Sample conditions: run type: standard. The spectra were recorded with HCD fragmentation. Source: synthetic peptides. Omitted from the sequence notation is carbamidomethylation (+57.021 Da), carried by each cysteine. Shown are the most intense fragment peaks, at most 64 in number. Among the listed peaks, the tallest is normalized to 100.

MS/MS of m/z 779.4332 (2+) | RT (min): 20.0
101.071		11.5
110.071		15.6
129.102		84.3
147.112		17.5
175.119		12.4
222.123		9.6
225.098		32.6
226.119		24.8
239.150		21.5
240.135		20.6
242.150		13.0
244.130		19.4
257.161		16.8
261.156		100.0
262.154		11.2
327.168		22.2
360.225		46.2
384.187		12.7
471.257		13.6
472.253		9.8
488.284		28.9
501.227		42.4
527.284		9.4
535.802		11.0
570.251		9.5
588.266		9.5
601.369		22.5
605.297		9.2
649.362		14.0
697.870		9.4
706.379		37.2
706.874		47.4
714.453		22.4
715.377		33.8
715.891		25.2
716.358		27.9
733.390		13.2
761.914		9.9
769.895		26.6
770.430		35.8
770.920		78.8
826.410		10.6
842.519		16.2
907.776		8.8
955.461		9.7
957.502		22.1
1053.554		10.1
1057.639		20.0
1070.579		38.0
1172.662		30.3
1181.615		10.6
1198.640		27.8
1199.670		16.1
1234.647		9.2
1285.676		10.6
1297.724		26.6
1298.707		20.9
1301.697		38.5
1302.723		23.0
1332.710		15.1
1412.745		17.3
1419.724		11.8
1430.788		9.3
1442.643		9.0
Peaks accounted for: 101.071 (Q immonium) | 129.102 (y1-H2O+) | 147.112 (y1+) | 239.150 (b2-H2O+) | 240.135 (b2-NH3+) | 242.150 (QL internal) | 244.130 (y2-NH3+) | 257.161 (b2+) | 261.156 (y2+) | 360.225 (y3+) | 471.257 (y4-NH3+) | 488.284 (y4+) | 501.227 (b4+) | 527.284 (b9-NH3++) | 535.802 (b9++) | 570.251 (b5-H2O+) | 588.266 (b5+) | 601.369 (y5+) | 649.362 (b11++) | 697.870 (b12-NH3++) | 706.379 (b12++) | 706.874 (y12-NH3++) | 714.453 (y6+) | 715.377 (y12++) | 716.358 (b6+) | 770.430 (prec-H2O++) | 770.920 (prec-NH3++) | 826.410 (b7-H2O+) | 842.519 (y7+) | 957.502 (b8+) | 1053.554 (b9-NH3+) | 1057.639 (y9+) | 1070.579 (b9+) | 1172.662 (y10+) | 1181.615 (b10-NH3+) | 1198.640 (b10+) | 1297.724 (b11+) | 1301.697 (y11+) | 1412.745 (y12-NH3+)
Peptide candidates:
#1 KQEDSKQLLQVNK, 99%
Theoretical neutral mass: 1556.8522 Da | Matched intensity: 74% | Cleavages seen: 12 of 12 | Measured neutral mass: 1556.852 Da